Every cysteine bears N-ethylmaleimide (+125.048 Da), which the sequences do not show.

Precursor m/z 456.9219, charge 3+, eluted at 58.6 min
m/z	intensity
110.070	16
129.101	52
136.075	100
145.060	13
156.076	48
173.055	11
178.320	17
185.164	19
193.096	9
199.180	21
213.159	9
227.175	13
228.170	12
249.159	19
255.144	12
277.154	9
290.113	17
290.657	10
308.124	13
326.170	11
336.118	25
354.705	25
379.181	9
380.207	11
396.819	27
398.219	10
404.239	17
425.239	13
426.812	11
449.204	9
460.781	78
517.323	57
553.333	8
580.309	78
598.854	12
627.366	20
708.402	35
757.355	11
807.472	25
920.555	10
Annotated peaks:
- 156.08: y1
- 255.14: y2
- 580.31: y5
- 290.66: y5 2+
- 708.40: y6
- 354.71: y6 2+
- 807.47: y7
- 404.24: y7 2+
- 920.56: y8
- 460.78: y8 2+
- 517.32: y9 2+
- 598.85: y10 2+
- 627.37: y11 2+
- 173.06: b2
- 336.12: b3
- 449.20: b4
- 145.06: a2
- 308.12: a3
- 185.16: int. IV-CO
- 199.18: int. II-CO
- 213.16: int. IV
- 227.18: int. II
- 228.17: int. VK
- 249.16: int. YI-CO
- 277.15: int. YI
- 326.17: int. PEV
- 425.24: int. PEVV
- 110.07: immonium H
- 136.08: immonium Y
Potential peptides:
#1 DGYIIVKPEVVH (prob. 0.99)
Calculated mass: 1367.7449 Da; Precursor error: -0.8 ppm; Explained intensity: 80%; Observed mass: 1367.744 Da; Peptide ends: one end was not made by the enzyme; Order taken from the database: P8-V10

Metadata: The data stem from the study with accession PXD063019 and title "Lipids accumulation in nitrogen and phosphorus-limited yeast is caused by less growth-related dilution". Species in the dataset: Yarrowia lipolytica and Rhodotorula toruloides. Protease for the digest: trypsin. Note that fragmentation was by HCD.